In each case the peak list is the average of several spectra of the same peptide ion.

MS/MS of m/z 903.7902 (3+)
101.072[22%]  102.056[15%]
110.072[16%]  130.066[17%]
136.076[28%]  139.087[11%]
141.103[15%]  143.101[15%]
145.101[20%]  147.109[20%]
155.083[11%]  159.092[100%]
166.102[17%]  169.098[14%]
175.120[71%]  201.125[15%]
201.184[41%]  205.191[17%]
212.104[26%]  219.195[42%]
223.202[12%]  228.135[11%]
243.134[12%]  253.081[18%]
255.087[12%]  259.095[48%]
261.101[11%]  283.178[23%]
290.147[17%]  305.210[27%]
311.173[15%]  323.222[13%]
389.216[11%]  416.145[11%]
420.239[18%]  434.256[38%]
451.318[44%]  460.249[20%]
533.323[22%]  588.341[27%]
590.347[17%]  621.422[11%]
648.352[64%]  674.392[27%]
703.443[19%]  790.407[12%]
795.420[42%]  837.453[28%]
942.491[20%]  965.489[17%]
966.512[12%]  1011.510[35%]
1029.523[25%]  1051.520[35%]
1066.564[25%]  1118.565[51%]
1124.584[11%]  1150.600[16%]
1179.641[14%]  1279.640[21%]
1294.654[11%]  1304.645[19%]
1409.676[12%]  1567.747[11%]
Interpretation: (+304.21)-EVDFFSIGTN(+0.98)DLTQYTLAVDR
Confidence in the match: confident
Formula: C114[13C]7H185N28[15N]O41
Share of listed intensity explained: 41%
Protein match: Phosphoenolpyruvate-protein phosphotransferase (ptsI, P08839)
Position in protein: 445-465
Taxon: Escherichia coli
Order not shown by the fragments: G8-T9, T16-L17
Peaks accounted for:
175.120: y1
648.352: b3
795.420: b4
434.256: b1
1011.510: b6-H2O
837.453: y7
136.076: Y immonium
674.392: y6
305.210: intact tag
1066.564: y9
1029.523: b6
533.323: b2
101.072: Q immonium
460.249: y4
942.491: b5
290.147: y2
965.489: y8
102.056: E immonium
1179.641: y10
1409.676: y12
1294.654: y11
389.216: y3
1124.584: b7-H2O
1567.747: y14

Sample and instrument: The sample was obtained from Escherichia coli. The method of fragmentation was HCD.